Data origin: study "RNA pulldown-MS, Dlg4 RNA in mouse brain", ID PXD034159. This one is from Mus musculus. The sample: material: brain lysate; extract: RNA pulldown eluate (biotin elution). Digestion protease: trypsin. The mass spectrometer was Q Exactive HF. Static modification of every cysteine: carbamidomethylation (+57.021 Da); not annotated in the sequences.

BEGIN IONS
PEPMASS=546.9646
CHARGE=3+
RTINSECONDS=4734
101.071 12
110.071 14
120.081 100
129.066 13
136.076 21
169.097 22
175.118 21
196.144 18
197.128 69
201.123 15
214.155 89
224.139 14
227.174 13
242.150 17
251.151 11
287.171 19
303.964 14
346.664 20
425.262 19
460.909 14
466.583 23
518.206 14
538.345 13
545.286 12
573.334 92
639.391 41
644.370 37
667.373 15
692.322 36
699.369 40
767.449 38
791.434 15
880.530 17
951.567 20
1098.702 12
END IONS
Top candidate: QLPAM(ox)MALQTLHLR
Match confidence: 0.50
Runners-up: QLPAMM(ox)ALQTLHLR, probability 0.50
From protein: Protein flightless-1 homolog (Flii, Q9JJ28); Protein's organism: Mus musculus; Observed mass: 1637.872 Da
Assignments under the best match:
a1	101.071
H immonium	110.071
y1	175.118
a2	214.155
b2-H2O	224.139
b2	242.150
y3	425.262
y12 3+	466.583
internal-PAM(ox)MA	518.206
y4	538.345
y5	639.391
y12-CH4SO 2+	667.373
y12 2+	699.369
y6	767.449
y7	880.530
y8	951.567